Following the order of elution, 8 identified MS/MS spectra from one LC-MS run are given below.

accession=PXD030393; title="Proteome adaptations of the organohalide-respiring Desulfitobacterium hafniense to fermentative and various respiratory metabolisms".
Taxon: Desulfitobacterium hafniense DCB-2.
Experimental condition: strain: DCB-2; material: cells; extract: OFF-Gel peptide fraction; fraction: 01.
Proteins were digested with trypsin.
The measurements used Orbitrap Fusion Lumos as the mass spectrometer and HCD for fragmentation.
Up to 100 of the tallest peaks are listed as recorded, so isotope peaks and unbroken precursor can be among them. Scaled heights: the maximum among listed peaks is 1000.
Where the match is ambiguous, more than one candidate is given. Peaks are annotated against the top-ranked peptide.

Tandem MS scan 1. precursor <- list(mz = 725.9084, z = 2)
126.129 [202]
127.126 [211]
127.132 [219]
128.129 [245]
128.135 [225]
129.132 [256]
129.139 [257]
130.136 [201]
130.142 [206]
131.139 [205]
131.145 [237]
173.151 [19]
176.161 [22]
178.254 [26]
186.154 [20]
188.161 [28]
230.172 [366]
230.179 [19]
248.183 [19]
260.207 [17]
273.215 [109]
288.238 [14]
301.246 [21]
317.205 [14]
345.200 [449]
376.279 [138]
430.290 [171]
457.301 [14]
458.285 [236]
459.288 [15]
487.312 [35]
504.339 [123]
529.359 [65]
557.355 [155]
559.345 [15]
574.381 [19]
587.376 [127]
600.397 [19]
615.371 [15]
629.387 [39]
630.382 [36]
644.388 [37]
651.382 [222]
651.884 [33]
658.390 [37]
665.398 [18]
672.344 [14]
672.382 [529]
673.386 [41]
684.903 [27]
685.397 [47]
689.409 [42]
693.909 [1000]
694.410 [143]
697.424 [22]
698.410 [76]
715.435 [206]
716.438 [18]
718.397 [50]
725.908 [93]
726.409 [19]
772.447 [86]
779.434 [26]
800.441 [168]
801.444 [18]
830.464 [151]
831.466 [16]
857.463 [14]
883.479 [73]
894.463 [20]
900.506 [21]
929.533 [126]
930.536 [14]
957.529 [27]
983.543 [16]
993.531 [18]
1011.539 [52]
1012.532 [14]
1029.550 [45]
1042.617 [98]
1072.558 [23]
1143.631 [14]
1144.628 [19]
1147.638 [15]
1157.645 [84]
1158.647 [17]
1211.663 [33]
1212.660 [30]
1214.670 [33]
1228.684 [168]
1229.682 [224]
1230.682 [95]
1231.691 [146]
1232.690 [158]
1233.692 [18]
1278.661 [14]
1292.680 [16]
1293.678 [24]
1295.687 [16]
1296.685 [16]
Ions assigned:
376.279 → y(1) +K(tmt)
504.339 → y(2) +Q
779.434 → y(4) +QM(ox)
894.463 → y(5) +D
993.531 → y(6) +V
345.200 → b(1) +(tmt)-D
458.285 → b(2) +I
557.355 → b(3) +V
672.382 → b(4) +D
800.441 → b(5) +Q
487.312 → y(2)-17
587.376 → y(3)-64
715.435 → y(4)-64
830.464 → y(5)-64
929.533 → y(6)-64
1042.617 → y(7)-64
883.479 → b(6)-64
1011.539 → b(7)-64
317.205 → a(1)
430.290 → a(2)
529.359 → a(3)
644.388 → a(4)
772.447 → a(5)
693.909 → parent-64^2+
725.908 → parent^2+
230.172 → cleaved tag
126.129 → reporter
127.126 → reporter
127.132 → reporter
128.129 → reporter
128.135 → reporter
129.132 → reporter
129.139 → reporter
130.136 → reporter
130.142 → reporter
131.139 → reporter
131.145 → reporter
459.288 → b(2) iso1
673.386 → b(4) iso1
694.410 → parent-64^2+ iso1
716.438 → y(4)-64 iso1
726.409 → parent^2+ iso1
801.444 → b(5) iso1
831.466 → y(5)-64 iso1
930.536 → y(6)-64 iso1
Proposed peptide: (tmt)-DIVDQM(ox)QK(tmt)
Estimated confidence: 0.99
Other possibilities: none found
Bond coverage: 7 of 7

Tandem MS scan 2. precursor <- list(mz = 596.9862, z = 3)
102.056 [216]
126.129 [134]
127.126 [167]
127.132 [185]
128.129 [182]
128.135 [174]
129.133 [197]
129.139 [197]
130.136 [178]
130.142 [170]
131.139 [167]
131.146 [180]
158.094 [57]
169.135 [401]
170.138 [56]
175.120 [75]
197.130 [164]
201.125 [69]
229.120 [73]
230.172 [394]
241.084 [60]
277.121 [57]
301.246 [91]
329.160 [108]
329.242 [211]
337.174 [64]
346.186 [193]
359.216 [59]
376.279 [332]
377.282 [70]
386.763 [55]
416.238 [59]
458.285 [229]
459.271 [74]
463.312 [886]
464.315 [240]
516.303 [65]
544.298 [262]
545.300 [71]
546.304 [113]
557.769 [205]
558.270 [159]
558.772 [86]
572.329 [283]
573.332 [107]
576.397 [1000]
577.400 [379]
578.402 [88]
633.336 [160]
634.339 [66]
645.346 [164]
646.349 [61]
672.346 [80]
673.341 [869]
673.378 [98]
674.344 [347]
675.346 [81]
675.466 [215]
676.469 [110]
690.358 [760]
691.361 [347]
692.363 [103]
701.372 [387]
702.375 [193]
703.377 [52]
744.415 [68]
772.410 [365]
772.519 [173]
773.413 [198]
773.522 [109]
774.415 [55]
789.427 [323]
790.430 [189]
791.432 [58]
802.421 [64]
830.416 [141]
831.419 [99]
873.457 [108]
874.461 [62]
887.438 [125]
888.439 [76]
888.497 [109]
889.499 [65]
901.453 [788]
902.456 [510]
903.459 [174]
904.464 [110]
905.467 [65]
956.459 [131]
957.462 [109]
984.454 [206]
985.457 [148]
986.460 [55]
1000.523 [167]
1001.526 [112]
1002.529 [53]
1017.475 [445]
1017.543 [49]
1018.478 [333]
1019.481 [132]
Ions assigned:
175.120 → y(1) +R
346.186 → y(4) +GGG
459.271 → y(5) +I
546.304 → y(6) +S
633.336 → y(7) +S
690.358 → y(8) +G
789.427 → y(9) +V
888.497 → y(10) +V
1017.543 → y(11) +E
359.216 → b(1) +(tmt)-E
416.238 → b(2) +G
544.298 → b(3) +Q
673.341 → b(4) +E
772.410 → b(5) +V
901.453 → b(6) +E
1000.523 → b(7) +V
158.094 → y(1)-17
329.160 → y(4)-17
672.346 → y(8)-18
516.303 → a(3)
645.346 → a(4)
744.415 → a(5)
873.457 → a(6)
102.056 → E immonium
230.172 → cleaved tag
126.129 → reporter
127.126 → reporter
127.132 → reporter
128.129 → reporter
128.135 → reporter
129.133 → reporter
129.139 → reporter
130.136 → reporter
130.142 → reporter
131.139 → reporter
131.146 → reporter
545.300 → b(3) iso1
634.339 → y(7) iso1
646.349 → a(4) iso1
674.344 → b(4) iso1
675.346 → b(4) iso2
691.361 → y(8) iso1
692.363 → y(8) iso2
773.413 → b(5) iso1
774.415 → b(5) iso2
790.430 → y(9) iso1
791.432 → y(9) iso2
874.461 → a(6) iso1
889.499 → y(10) iso1
902.456 → b(6) iso1
903.459 → b(6) iso2
904.464 → b(6) iso3
1001.526 → b(7) iso1
1002.529 → b(7) iso2
Proposed peptide: (tmt)-EGQEVEVVGSSIGGGR
Estimated confidence: 0.99
Other possibilities: none found
Bond coverage: 13 of 15

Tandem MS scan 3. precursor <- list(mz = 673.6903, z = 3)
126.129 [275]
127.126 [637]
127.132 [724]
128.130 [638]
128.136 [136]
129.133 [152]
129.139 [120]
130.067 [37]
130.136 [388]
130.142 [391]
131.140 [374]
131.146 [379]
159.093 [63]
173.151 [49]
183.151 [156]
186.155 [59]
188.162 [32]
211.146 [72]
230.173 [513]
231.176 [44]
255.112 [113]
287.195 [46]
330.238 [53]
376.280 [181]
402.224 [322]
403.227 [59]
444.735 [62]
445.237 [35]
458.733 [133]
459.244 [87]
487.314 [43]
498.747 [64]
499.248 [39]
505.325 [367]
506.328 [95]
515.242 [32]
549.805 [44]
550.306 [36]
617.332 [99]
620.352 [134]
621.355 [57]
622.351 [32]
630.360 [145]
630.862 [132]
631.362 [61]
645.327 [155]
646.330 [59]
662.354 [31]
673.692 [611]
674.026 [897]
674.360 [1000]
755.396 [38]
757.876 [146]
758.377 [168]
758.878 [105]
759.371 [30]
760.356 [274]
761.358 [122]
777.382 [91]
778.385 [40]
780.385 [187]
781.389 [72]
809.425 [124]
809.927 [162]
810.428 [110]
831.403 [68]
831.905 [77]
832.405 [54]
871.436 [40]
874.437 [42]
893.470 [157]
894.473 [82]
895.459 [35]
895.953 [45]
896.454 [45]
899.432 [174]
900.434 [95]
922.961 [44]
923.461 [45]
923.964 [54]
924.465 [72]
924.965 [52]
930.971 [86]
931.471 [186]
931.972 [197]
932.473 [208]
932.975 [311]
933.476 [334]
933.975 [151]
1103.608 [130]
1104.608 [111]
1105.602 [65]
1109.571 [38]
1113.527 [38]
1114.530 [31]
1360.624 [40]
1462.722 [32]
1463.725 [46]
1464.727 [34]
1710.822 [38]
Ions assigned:
376.280 → y(1) +K(tmt)
505.325 → y(2) +E
620.352 → y(3) +D
780.385 → y(4) +C(cam)
893.470 → y(5) +L
1103.608 → y(7) +PI
630.360 → y(8)^2+ +R
809.425 → y(11)^2+ +GWD
287.195 → b(1) +(tmt)-G
402.224 → b(2) +D
459.244 → b(3) +G
645.327 → b(4) +W
760.356 → b(5) +D
458.733 → b(6)^2+ +R
757.876 → b(11)^2+
487.314 → y(2)-18
899.432 → b(6)-17
498.747 → b(7)-17^2+
1109.571 → b(8)-17
617.332 → a(4)
673.692 → parent^3+
183.151 → internal PI-28
211.146 → internal PI
515.242 → internal GWDR
159.093 → W immonium
230.173 → cleaved tag
126.129 → reporter
127.126 → reporter
127.132 → reporter
128.130 → reporter
128.136 → reporter
129.133 → reporter
129.139 → reporter
130.136 → reporter
130.142 → reporter
131.140 → reporter
131.146 → reporter
231.176 → cleaved tag iso1
403.227 → b(2) iso1
499.248 → b(7)-17^2+ iso1
506.328 → y(2) iso1
621.355 → y(3) iso1
630.862 → y(8)^2+ iso1
631.362 → y(8)^2+ iso2
646.330 → b(4) iso1
674.026 → parent^3+ iso1
674.360 → parent^3+ iso2
758.377 → b(11)^2+ iso1
758.878 → b(11)^2+ iso2
761.358 → b(5) iso1
781.389 → y(4) iso1
809.927 → y(11)^2+ iso1
810.428 → y(11)^2+ iso2
894.473 → y(5) iso1
900.434 → b(6)-17 iso1
1104.608 → y(7) iso1
1105.602 → y(7) iso2
Proposed peptide: (tmt)-GDGWDRPILC(cam)DEK(tmt)
Estimated confidence: 0.99
Other possibilities: none found
Bond coverage: 11 of 12

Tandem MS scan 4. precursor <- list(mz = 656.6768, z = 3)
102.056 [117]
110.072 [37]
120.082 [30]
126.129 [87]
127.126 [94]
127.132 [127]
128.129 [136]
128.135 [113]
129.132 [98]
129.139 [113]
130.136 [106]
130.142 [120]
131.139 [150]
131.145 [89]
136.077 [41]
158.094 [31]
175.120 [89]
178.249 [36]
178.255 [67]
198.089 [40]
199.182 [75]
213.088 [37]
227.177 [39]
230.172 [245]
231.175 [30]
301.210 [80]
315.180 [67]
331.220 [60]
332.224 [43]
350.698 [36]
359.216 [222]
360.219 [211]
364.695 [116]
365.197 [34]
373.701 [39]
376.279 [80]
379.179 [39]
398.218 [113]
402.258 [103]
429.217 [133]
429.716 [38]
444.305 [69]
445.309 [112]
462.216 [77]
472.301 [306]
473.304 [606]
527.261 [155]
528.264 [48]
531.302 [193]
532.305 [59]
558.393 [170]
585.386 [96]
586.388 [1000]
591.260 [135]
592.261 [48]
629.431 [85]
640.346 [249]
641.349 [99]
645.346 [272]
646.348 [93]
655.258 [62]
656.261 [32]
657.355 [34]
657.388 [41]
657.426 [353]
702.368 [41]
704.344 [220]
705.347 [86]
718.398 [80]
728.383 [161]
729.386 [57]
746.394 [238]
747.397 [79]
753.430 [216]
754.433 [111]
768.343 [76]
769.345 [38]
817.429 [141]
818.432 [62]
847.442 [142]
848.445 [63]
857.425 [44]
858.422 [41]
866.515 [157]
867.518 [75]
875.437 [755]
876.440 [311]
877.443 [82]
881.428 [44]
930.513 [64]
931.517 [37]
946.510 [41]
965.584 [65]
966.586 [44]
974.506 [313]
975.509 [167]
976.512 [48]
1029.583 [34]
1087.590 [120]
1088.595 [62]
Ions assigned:
175.120 → y(1) +R
379.179 → y(3) +GM(ox)
768.343 → y(6) +LEM(ox)
881.428 → y(7) +I
301.210 → b(1) +(tmt)-A
402.258 → b(2) +T
531.302 → b(3) +E
645.346 → b(4) +N
746.394 → b(5) +T
875.437 → b(6) +E
974.506 → b(7) +V
1087.590 → b(8) +L
158.094 → y(1)-17
315.180 → y(3)-64
462.216 → y(4)-64
591.260 → y(5)-64
704.344 → y(6)-64
817.429 → y(7)-64
930.513 → y(8)-64
1029.583 → y(9)-64
728.383 → b(5)-18
857.425 → b(6)-18
718.398 → a(5)
847.442 → a(6)
946.510 → a(7)
102.056 → E immonium
230.172 → cleaved tag
126.129 → reporter
127.126 → reporter
127.132 → reporter
128.129 → reporter
128.135 → reporter
129.132 → reporter
129.139 → reporter
130.136 → reporter
130.142 → reporter
131.139 → reporter
131.145 → reporter
231.175 → cleaved tag iso1
532.305 → b(3) iso1
592.261 → y(5)-64 iso1
646.348 → b(4) iso1
705.347 → y(6)-64 iso1
729.386 → b(5)-18 iso1
747.397 → b(5) iso1
769.345 → y(6) iso1
818.432 → y(7)-64 iso1
848.445 → a(6) iso1
858.422 → b(6)-18 iso1
876.440 → b(6) iso1
877.443 → b(6) iso2
931.517 → y(8)-64 iso1
975.509 → b(7) iso1
976.512 → b(7) iso2
1088.595 → b(8) iso1
Proposed peptide: (tmt)-ATENTEVLILEM(ox)GM(ox)R
Estimated confidence: 0.99
Other possibilities: none found
Bond coverage: 11 of 14

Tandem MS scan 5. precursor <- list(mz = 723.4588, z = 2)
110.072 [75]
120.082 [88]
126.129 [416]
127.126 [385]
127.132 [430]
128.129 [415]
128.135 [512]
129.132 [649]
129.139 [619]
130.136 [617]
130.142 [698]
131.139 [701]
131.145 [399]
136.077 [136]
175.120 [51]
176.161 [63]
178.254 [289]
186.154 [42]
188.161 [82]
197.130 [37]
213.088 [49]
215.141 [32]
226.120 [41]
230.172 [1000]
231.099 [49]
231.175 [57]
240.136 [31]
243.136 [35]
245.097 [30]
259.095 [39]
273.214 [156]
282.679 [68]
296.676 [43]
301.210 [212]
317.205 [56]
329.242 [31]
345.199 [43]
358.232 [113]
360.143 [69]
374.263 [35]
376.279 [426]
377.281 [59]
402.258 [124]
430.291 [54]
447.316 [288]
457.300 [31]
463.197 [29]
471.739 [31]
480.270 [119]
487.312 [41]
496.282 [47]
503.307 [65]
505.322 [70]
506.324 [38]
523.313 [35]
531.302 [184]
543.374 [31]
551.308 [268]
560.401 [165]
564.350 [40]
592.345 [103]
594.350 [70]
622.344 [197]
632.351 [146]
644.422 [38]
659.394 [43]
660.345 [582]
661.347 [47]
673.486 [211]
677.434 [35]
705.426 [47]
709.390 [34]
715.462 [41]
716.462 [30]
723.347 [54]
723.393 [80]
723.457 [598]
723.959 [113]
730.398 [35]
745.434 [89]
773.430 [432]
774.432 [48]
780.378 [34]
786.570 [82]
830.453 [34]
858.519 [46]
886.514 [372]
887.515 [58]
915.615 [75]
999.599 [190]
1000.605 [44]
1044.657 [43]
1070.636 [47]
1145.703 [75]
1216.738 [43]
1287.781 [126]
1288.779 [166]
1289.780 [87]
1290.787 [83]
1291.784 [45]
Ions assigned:
376.279 → y(1) +K(tmt)
447.316 → y(2) +A
560.401 → y(3) +L
673.486 → y(4) +L
786.570 → y(5) +I
915.615 → y(6) +E
1044.657 → y(7) +E
1145.703 → y(8) +T
301.210 → b(1) +(tmt)-A
402.258 → b(2) +T
531.302 → b(3) +E
660.345 → b(4) +E
773.430 → b(5) +I
886.514 → b(6) +L
999.599 → b(7) +L
1070.636 → b(8) +A
430.291 → y(2)-17
543.374 → y(3)-17
564.350 → y(8)-18^2+
273.214 → a(1)
374.263 → a(2)
503.307 → a(3)
632.351 → a(4)
745.434 → a(5)
858.519 → a(6)
723.457 → parent^2+
213.088 → internal TE-18
215.141 → internal EI-28
231.099 → internal TE
243.136 → internal EI
259.095 → internal EE
360.143 → internal TEE
230.172 → cleaved tag
126.129 → reporter
127.126 → reporter
127.132 → reporter
128.129 → reporter
128.135 → reporter
129.132 → reporter
129.139 → reporter
130.136 → reporter
130.142 → reporter
131.139 → reporter
131.145 → reporter
231.175 → cleaved tag iso1
377.281 → y(1) iso1
661.347 → b(4) iso1
723.959 → parent^2+ iso1
774.432 → b(5) iso1
887.515 → b(6) iso1
1000.605 → b(7) iso1
Proposed peptide: (tmt)-ATEEILLAK(tmt)
Estimated confidence: 0.99
Other possibilities: none found
Bond coverage: 8 of 8

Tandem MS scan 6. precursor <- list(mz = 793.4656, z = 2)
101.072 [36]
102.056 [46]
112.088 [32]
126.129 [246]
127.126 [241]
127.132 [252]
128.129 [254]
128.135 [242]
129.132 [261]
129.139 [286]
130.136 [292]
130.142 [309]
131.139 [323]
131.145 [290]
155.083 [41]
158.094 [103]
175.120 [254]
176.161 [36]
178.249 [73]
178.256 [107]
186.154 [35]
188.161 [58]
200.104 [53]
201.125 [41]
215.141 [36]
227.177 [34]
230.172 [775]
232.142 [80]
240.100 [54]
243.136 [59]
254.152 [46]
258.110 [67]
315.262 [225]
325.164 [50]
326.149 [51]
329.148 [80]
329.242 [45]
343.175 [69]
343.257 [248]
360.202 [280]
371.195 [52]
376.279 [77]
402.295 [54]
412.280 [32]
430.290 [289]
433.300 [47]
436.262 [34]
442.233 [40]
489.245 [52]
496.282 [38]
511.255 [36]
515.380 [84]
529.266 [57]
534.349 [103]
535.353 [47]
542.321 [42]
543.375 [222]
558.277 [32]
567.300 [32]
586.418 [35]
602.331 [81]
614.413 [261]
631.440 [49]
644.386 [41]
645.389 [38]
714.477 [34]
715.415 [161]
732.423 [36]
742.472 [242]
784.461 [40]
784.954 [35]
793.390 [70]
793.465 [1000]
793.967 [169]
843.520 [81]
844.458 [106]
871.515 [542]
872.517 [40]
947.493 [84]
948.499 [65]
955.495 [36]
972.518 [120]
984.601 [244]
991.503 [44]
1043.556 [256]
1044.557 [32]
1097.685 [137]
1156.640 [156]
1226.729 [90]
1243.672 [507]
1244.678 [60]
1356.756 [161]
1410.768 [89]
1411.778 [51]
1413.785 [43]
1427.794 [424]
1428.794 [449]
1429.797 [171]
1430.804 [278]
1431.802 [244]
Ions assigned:
175.120 → y(1) +R
232.142 → y(2) +G
360.202 → y(3) +Q
489.245 → y(4) +E
602.331 → y(5) +L
715.415 → y(6) +I
844.458 → y(7) +E
972.518 → y(8) +Q
1043.556 → y(9) +A
1156.640 → y(10) +L
1243.672 → y(11) +S
343.257 → b(1) +(tmt)-L
430.290 → b(2) +S
543.375 → b(3) +L
614.413 → b(4) +A
742.472 → b(5) +Q
871.515 → b(6) +E
984.601 → b(7) +I
1097.685 → b(8) +L
1226.729 → b(9) +E
158.094 → y(1)-17
343.175 → y(3)-17
955.495 → y(8)-17
412.280 → b(2)-18
315.262 → a(1)
402.295 → a(2)
515.380 → a(3)
586.418 → a(4)
714.477 → a(5)
843.520 → a(6)
784.461 → parent-18^2+
793.465 → parent^2+
200.104 → internal AQ
201.125 → internal SL
215.141 → internal EI-28
227.177 → internal IL
240.100 → internal QE-18
243.136 → internal EI
258.110 → internal QE
329.148 → internal AQE
371.195 → internal QEI
442.233 → internal LAQE
101.072 → Q immonium
102.056 → E immonium
112.088 → R-17 immonium
230.172 → cleaved tag
126.129 → reporter
127.126 → reporter
127.132 → reporter
128.129 → reporter
128.135 → reporter
129.132 → reporter
129.139 → reporter
130.136 → reporter
130.142 → reporter
131.139 → reporter
131.145 → reporter
793.967 → parent^2+ iso1
872.517 → b(6) iso1
1044.557 → y(9) iso1
1244.678 → y(11) iso1
Proposed peptide: (tmt)-LSLAQEILEQGR
Estimated confidence: 0.99
Other possibilities: none found
Bond coverage: 11 of 11

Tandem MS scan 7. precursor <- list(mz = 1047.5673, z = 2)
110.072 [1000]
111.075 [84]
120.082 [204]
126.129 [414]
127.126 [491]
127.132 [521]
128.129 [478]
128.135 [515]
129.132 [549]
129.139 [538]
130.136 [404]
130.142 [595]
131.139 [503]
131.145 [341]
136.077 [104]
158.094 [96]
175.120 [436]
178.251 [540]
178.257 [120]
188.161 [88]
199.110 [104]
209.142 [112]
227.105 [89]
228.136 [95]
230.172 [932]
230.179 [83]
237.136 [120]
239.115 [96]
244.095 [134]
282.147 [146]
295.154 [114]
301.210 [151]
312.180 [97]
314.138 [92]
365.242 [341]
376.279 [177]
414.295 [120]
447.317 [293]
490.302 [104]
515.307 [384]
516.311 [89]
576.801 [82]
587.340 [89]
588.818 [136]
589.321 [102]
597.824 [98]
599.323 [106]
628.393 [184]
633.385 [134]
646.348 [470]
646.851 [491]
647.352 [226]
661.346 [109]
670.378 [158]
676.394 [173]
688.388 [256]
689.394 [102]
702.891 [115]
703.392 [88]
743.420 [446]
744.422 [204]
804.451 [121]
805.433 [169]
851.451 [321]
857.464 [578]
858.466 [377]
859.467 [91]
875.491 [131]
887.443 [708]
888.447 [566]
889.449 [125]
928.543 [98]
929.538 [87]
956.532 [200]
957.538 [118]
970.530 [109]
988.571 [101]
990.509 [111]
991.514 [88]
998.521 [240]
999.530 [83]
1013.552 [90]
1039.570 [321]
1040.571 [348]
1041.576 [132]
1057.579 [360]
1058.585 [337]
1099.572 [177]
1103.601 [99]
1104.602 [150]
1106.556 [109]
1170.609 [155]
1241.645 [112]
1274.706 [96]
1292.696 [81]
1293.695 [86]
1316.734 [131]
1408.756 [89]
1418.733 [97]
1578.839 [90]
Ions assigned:
175.120 → y(1) +R
1106.556 → y(9)
1418.733 → y(13)
301.210 → b(1) +(tmt)-A
414.295 → b(2) +L
676.394 → b(4) +FD
804.451 → b(6) +AG
875.491 → b(7) +A
988.571 → b(8) +I
158.094 → y(1)-17
120.082 → F immonium
136.077 → Y immonium
230.172 → cleaved tag
126.129 → reporter
127.126 → reporter
127.132 → reporter
128.129 → reporter
128.135 → reporter
129.132 → reporter
129.139 → reporter
130.136 → reporter
130.142 → reporter
131.139 → reporter
131.145 → reporter
Proposed peptide: (tmt)-ALFDAGAIPLTQYEEAR
Estimated confidence: 0.90
Other possibilities: none found
Bond coverage: 7 of 16

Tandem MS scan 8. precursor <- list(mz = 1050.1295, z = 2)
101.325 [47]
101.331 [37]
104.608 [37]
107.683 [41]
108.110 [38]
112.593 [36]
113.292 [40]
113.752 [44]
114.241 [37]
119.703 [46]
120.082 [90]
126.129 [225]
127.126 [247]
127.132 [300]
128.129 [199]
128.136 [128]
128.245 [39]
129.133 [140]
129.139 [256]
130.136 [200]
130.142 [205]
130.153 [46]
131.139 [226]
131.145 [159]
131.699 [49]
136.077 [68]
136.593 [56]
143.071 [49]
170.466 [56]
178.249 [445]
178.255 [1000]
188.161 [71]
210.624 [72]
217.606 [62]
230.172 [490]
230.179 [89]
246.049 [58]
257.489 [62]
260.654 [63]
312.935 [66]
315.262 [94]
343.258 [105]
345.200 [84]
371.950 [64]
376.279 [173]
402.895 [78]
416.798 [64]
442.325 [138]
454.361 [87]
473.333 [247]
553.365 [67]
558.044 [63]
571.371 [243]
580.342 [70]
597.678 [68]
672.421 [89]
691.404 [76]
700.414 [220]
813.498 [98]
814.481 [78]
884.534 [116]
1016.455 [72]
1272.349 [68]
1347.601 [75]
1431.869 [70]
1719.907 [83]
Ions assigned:
376.279 → y(1) +K(tmt)
473.333 → y(2) +P
343.258 → b(1) +(tmt)-I
442.325 → b(2) +V
571.371 → b(3) +E
700.414 → b(4) +E
813.498 → b(5) +L
884.534 → b(6) +A
553.365 → b(3)-18
315.262 → a(1)
672.421 → a(4)
230.172 → cleaved tag
126.129 → reporter
127.126 → reporter
127.132 → reporter
128.129 → reporter
128.136 → reporter
129.133 → reporter
129.139 → reporter
130.136 → reporter
130.142 → reporter
131.139 → reporter
131.145 → reporter
Proposed peptide: (tmt)-IVEELATQEGLTLPK(tmt)
Estimated confidence: 0.99
Other possibilities: none found
Bond coverage: 8 of 14